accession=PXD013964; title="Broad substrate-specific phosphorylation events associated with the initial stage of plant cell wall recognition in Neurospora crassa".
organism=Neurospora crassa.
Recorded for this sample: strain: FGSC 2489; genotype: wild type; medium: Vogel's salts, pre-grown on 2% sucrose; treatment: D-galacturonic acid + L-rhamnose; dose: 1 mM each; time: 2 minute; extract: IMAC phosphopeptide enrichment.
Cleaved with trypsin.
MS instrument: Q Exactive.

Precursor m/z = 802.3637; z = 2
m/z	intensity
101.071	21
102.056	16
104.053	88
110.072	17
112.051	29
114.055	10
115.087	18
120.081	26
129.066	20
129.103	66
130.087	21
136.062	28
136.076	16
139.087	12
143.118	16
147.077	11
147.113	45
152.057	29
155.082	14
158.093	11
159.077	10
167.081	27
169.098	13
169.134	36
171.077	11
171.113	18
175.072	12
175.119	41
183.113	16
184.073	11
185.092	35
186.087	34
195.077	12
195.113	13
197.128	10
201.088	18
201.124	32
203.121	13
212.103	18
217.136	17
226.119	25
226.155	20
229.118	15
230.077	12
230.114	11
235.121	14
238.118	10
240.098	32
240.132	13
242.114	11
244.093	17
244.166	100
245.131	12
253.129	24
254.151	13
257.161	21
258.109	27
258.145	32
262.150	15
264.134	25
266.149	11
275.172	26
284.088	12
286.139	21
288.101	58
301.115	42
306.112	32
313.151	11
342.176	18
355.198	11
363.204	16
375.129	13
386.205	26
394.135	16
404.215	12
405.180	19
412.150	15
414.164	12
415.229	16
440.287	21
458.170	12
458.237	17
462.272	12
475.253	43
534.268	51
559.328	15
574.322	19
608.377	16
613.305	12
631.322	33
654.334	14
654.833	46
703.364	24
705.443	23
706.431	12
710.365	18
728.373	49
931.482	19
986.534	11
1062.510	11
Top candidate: [+42.0106]-AANDQMDIEVAEQK
Reliability: confident
Formula: C65H106N18O27S | Monoisotopic mass: 1602.7196 Da | Precursor error: -4.2 ppm | Order not shown by the fragments: N3-D4, D7-I8
Labelled peaks:
- 147.113: y(1)
- 275.172: y(2)
- 404.215: y(3)
- 475.253: y(4)
- 574.322: y(5)
- 703.364: y(6)
- 931.482: y(8)
- 1062.510: y(9)
- 114.055: b(1)
- 185.092: b(2)
- 414.164: b(4)
- 129.103: y(1)-H2O
- 130.087: y(1)-NH3
- 257.161: y(2)-H2O
- 258.145: y(2)-NH3
- 386.205: y(3)-H2O
- 167.081: b(2)-H2O
- 301.115: int AND
- 101.071: immonium Q
- 102.056: immonium E
- 104.053: immonium M